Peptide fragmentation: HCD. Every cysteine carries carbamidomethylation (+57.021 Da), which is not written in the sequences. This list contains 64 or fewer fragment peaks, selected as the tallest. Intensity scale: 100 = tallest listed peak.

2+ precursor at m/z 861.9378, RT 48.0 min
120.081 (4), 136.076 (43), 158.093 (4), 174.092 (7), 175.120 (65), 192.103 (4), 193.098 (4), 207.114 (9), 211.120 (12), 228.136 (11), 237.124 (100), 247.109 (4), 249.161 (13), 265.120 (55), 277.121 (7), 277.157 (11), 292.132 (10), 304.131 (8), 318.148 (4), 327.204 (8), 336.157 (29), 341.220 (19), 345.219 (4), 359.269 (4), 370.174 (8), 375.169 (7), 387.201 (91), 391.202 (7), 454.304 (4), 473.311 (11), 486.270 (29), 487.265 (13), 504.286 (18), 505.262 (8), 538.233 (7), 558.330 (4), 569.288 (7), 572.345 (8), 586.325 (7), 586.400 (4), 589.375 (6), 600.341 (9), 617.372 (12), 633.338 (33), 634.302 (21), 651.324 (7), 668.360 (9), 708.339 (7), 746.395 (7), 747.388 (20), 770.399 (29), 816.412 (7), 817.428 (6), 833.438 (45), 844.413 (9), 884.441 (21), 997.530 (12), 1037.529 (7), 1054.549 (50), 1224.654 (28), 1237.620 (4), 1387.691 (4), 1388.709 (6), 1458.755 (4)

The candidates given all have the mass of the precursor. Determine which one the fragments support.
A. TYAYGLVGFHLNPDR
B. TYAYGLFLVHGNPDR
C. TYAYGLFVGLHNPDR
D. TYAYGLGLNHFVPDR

D (TYAYGLGLNHFVPDR).

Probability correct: 0.99
Fragment annotation: 237.124 [a2]; 387.201 [y3]; 175.120 [y1]; 265.120 [b2]; 1054.549 [y9]; 136.076 [Imm-Y]; 633.338 [y5]; 336.157 [b3]; 770.399 [y6]; 486.270 [y4]; 1224.654 [y11]; 884.441 [y7]; 341.220 [GLGL internal]; 997.530 [y8]; 228.136 [LN internal]; 292.132 [AYG internal]; 370.174 [y3-NH3]; 391.202 [YGLG internal]; 538.233 [b5-H2O]; 1037.529 [y9-NH3]; 708.339 [b7-H2O]; 158.093 [y1-NH3]; 247.109 [b2-H2O]; 120.081 [Imm-F]; 318.148 [b3-H2O]; 1458.755 [y13]